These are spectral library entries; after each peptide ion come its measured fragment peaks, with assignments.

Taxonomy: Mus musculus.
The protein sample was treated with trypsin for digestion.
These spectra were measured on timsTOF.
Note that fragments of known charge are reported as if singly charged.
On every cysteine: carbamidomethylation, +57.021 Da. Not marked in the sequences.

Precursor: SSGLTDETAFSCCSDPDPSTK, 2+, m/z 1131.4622
mz=168.065 int=6 / mz=204.086 int=9
mz=214.082 int=12 = b3-H2O / mz=215.138 int=3 = internal LT
mz=217.081 int=4 = internal TD / mz=230.149 int=3 = y2-H2O
mz=232.093 int=14 = b3 / mz=248.160 int=6 = y2
mz=254.150 int=5 / mz=260.197 int=5
mz=282.145 int=13 / mz=288.201 int=4
mz=317.182 int=13 = y3-H2O / mz=335.192 int=4 = y3
mz=345.176 int=7 = b4 / mz=346.125 int=5 = internal TDE
mz=363.094 int=4 = internal CSD / mz=366.136 int=3
mz=375.222 int=4 / mz=381.213 int=18
mz=414.233 int=5 = y4-H2O / mz=428.213 int=7 = b5-H2O
mz=429.154 int=3 / mz=432.245 int=100 = y4
mz=446.224 int=6 = b5 / mz=447.170 int=4 = internal TDET
mz=492.141 int=6 / mz=500.197 int=4
mz=510.254 int=12 / mz=523.125 int=3 = internal CCSD
mz=525.226 int=4 / mz=535.254 int=6
mz=543.237 int=5 = b6-H2O / mz=547.270 int=4 = y5
mz=561.251 int=4 = b6 / mz=597.291 int=6
mz=610.154 int=3 / mz=622.286 int=16
mz=644.324 int=79 = y6 / mz=672.282 int=7 = b7-H2O
mz=690.286 int=4 = b7 / mz=751.327 int=8
mz=755.317 int=4 / mz=759.349 int=8 = y7
mz=773.327 int=6 = b8-H2O / mz=791.335 int=4 = b8
mz=826.354 int=7 / mz=844.370 int=8 = b9-H2O
mz=846.383 int=6 = y8 / mz=862.376 int=5 = b9
mz=969.309 int=3 / mz=1006.413 int=9 = y9
mz=1009.440 int=3 = b10 / mz=1113.536 int=8
mz=1166.439 int=17 = y10 / mz=1253.476 int=51 = y11
mz=1400.542 int=47 = y12 / mz=1471.580 int=34 = y13
mz=1487.691 int=4 / mz=1514.643 int=5
mz=1572.633 int=27 = y14 / mz=1701.662 int=5 = y15
mz=1816.693 int=12 = y16 / mz=1917.739 int=10 = y17
Chance of being right: 0.99